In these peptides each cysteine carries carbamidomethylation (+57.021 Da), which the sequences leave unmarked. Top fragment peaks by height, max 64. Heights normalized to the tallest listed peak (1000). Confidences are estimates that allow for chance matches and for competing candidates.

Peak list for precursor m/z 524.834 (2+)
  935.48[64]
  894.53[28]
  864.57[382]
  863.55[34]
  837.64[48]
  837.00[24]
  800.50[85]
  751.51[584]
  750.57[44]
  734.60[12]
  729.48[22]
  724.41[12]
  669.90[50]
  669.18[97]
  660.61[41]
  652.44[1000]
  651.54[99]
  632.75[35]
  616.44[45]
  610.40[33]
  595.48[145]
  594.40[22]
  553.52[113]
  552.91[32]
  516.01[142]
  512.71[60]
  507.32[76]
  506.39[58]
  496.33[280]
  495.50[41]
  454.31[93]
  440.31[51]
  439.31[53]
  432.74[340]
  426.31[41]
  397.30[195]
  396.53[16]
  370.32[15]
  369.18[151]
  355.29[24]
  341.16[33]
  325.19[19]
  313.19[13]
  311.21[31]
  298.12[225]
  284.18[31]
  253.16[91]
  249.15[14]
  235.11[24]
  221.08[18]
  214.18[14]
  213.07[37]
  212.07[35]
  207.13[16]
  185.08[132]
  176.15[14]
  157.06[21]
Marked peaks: 212.07 (y2); 439.31 (y4); 496.33 (y5); 595.48 (y6); 652.44 (y7); 751.51 (y8); 864.57 (y9); 432.74 (y9²⁺); 185.08 (b2); 397.30 (b4); 454.31 (b5); 553.52 (b6); 610.40 (b7); 724.41 (b8); 837.64 (b9); 894.53 (b10); 157.06 (a2); 369.18 (a4); 426.31 (a5); 298.12 (b3 or y6²⁺); 516.01 (precursor-H2O²⁺)
Candidates:
- IAIVGVGNLGK[+8.0142]	very strong
Backbone bonds with an ion: 9 of 10; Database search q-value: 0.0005; Protein: Redox-sensing transcriptional repressor Rex (rex, A6QIP3); Protein positions: 87-97

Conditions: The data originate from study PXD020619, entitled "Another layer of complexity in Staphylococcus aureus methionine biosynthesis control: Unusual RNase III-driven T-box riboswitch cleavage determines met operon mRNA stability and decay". The sample was obtained from Staphylococcus aureus subsp. aureus str. Newman. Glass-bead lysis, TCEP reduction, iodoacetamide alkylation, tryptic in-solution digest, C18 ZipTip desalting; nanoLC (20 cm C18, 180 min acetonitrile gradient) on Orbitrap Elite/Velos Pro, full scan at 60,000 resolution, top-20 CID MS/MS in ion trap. The proteins had been digested by trypsin. Low-resolution MS/MS; allow 0.5 m/z on fragment masses.